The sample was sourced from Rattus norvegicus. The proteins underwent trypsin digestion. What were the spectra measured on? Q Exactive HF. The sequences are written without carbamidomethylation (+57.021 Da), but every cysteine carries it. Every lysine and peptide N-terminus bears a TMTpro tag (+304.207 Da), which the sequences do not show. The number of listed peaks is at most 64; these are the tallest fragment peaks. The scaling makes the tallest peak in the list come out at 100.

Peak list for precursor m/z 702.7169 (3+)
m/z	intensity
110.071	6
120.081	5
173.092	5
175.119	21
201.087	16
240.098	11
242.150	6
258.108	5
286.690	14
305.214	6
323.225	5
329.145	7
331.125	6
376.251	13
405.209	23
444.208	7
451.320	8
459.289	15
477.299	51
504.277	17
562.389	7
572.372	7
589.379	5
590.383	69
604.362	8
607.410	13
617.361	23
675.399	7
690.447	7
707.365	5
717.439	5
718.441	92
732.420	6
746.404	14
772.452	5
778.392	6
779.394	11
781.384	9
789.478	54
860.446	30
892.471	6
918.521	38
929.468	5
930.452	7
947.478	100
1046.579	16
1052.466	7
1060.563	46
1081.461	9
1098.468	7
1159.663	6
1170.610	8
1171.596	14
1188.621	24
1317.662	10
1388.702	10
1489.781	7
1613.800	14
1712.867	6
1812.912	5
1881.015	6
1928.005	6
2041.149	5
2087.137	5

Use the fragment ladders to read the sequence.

The precursor appears at m/z 702.7169 with charge 3+; its neutral mass is 2105.129 Da.

The y series goes from the C-terminus, and its starting value is water plus a proton (19.018):
y1 175.119: +156.101 = R
y3 405.209: +230.090 = possibly E + T, or M + V
y4 504.277: +99.068 = V
y5 617.361: +113.084 = L/I
y6 746.404: +129.043 = E
y7 860.446: +114.042 = N
y8 947.478: +87.032 = S
y9 1060.563: +113.085 = L/I
y10 1188.621: +128.058 = Q
y11 1317.662: +129.041 = E
y12 1388.702: +71.040 = A
Spacing between the final y ion and MH+: 717.43 = a gap, left open

b series, N-terminal end first, starting from the mass of a proton (1.007):
b1 376.251: +375.244 = A with the terminal +304.21
b2 477.299: +101.048 = T
b3 590.383: +113.084 = L/I
b4 718.441: +128.058 = Q
b5 789.478: +71.037 = A
b6 918.521: +129.043 = E
b7 1046.579: +128.058 = Q
b8 1159.663: +113.084 = L/I
b 1489.781: +330.118 = a gap, left open

Together the steps give ATLQAEQLSNELV[gap 230.090]R, with each open stretch written as its mass. Read L as L or I.

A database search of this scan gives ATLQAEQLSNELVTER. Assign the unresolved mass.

TE accounts for the 230.090 gap (calc. 230.090).
Calculated mass 2105.129 Da; observed 2105.129 Da.

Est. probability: 99%
Assignments:
173.092 int(AE-CO)
175.119 y1
201.087 int(AE)
240.098 int(EQ-H2O)
242.150 int(LQ)
258.108 int(EQ)
305.214 tag ion
329.145 int(QAE)
331.125 int(SNE)
376.251 b1
405.209 y3
444.208 int(LSNE)
459.289 b2-H2O
477.299 b2
504.277 y4
562.389 a3
572.372 b3-H2O
590.383 b3
617.361 y5
690.447 a4
718.441 b4
746.404 y6
772.452 b5-NH3
789.478 b5
860.446 y7
918.521 b6
929.468 y8-H2O
930.452 y8-NH3
947.478 y8
1046.579 b7
1060.563 y9
1159.663 b8
1170.610 y10-H2O
1171.596 y10-NH3
1188.621 y10
1317.662 y11
1388.702 y12
1489.781 b11
1712.867 y15-H2O